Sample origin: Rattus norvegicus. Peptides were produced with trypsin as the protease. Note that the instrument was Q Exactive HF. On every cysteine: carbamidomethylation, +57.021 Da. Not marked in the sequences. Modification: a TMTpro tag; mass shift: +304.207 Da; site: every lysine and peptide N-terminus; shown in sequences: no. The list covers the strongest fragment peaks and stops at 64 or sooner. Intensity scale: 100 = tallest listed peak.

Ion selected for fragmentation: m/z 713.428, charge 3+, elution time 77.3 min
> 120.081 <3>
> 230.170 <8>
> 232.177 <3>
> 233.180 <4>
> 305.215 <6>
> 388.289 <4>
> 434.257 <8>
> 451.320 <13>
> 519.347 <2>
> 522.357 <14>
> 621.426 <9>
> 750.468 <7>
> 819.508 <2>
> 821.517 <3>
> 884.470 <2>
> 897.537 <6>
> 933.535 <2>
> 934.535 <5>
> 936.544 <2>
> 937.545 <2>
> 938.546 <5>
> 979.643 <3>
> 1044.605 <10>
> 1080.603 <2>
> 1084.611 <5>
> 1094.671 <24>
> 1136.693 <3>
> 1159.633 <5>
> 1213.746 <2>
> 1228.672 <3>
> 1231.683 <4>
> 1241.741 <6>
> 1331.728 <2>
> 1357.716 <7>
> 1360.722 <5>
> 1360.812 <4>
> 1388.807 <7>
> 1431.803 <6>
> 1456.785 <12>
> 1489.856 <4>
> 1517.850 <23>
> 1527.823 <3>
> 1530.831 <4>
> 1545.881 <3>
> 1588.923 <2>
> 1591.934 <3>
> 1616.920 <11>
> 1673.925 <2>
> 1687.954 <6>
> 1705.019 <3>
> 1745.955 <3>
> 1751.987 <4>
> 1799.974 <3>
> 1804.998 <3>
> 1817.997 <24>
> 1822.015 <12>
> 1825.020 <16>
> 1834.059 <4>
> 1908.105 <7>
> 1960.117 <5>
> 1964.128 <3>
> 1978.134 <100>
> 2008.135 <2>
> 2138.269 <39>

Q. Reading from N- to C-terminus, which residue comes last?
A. K = lysine.

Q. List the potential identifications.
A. EIKDFFEVAK - 99%

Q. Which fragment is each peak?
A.
120.08	F immonium
305.22	cleaved tag
434.26	b1+
451.32	y1+
519.35	a2+
522.36	y2+
621.43	y3+
750.47	y4+
897.54	y5+
979.64	b3+
1044.61	y6+
1094.67	b4+
1159.63	y7+
1213.75	a5+
1241.74	b5+
1360.81	a6+
1388.81	b6+
1489.86	a7+
1517.85	b7+
1588.92	a8+
1591.93	y8+
1616.92	b8+
1687.95	b9+
1705.02	y9+
2138.27	precursor+

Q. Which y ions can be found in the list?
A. y1, y2, y3, y4, y5, y6, y7, y8 and y9.

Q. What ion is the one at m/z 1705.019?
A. m/z 1705.019 = y9+; the last 9 residues (IKDFFEVAK), charge 1+.

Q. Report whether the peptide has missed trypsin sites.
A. 1 altogether: after K3.

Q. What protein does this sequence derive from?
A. Exocyst complex component 1 (Exoc1, A0A8I5ZLJ5), residues 446 to 455; the same sequence is also encoded elsewhere (other genes: 1).